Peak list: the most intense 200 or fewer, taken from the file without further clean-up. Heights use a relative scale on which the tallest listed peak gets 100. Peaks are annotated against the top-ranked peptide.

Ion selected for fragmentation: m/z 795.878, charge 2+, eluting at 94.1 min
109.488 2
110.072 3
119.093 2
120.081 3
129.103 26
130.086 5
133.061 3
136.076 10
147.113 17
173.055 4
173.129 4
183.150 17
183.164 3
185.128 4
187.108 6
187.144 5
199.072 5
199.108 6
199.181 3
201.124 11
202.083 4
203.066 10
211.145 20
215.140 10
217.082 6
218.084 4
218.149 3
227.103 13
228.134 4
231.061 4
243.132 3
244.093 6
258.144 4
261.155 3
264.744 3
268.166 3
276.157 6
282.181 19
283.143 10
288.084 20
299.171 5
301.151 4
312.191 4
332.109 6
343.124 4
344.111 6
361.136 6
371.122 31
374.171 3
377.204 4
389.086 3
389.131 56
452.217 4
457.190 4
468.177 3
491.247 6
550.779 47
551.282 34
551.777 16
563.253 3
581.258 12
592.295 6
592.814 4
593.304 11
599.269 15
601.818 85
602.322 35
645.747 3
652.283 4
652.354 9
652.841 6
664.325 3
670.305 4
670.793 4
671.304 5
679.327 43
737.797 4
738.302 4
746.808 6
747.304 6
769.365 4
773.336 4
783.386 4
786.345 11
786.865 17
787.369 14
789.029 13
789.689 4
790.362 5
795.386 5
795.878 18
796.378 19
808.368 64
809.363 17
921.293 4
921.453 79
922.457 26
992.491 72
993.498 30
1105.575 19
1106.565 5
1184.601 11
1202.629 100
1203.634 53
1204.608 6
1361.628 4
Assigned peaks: 129.10 -> y1-18 | 130.09 -> y1-17 | 147.11 -> y1 | 173.06 -> b2 | 183.15 -> PL-28 internal | 185.13 -> LA internal | 199.07 -> DT-18 internal | 199.11 -> TP internal | 203.07 -> N[Deamidated]D-28 internal | 211.15 -> PL internal | 215.14 -> LE-28 internal | 217.08 -> DT internal | 231.06 -> N[Deamidated]D internal | 243.13 -> LE internal | 258.14 -> y2-18 | 276.16 -> y2 | 282.18 -> PLA internal | 288.08 -> b3 | 312.19 -> TPL internal | 332.11 -> N[Deamidated]DT internal | 361.14 -> a4 | 371.12 -> b4-18 | 377.20 -> y3 | 389.13 -> b4 | 468.18 -> b5-18 | 491.25 -> y4 | 581.26 -> b6-18 | 592.30 -> y5 | 592.81 -> y11-18(2+) | 593.30 -> y11-17(2+) | 599.27 -> b6 | 601.82 -> y11(2+) | 602.32 -> y11(2+)+i | 670.31 -> b7 | 679.33 -> y6 | 783.39 -> b8 | 790.36 -> y7-18 | 795.88 -> p(2+) | 796.38 -> p(2+)+i | 808.37 -> y7 | 921.45 -> y8 | 922.46 -> y8+i | 992.49 -> y9 | 993.50 -> y9+i | 1105.58 -> y10 | 1202.63 -> y11 | 1203.63 -> y11+i
ID: GN[Deamidated]DTPLALESTNTEK
Certainty: near certain
Modified residues: deamidation on N2 | Theoretical neutral mass: 1589.7421 Da | Intensity explained: 71% | Protein: E3 ubiquitin-protein ligase HUWE1 (HUWE1, Q7Z6Z7) | Residues: 1719-1733 | Observed mass: 1589.741 Da | Order not shown by the fragments: G1-N2

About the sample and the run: Species: Homo sapiens. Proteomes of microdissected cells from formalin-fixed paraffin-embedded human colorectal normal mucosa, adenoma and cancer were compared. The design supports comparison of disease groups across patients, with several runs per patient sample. Sample details: material: colorectal tissue, microdissected cells (FFPE); clinical group: cancer. The digesting enzyme was trypsin. Fragment ions were generated by HCD.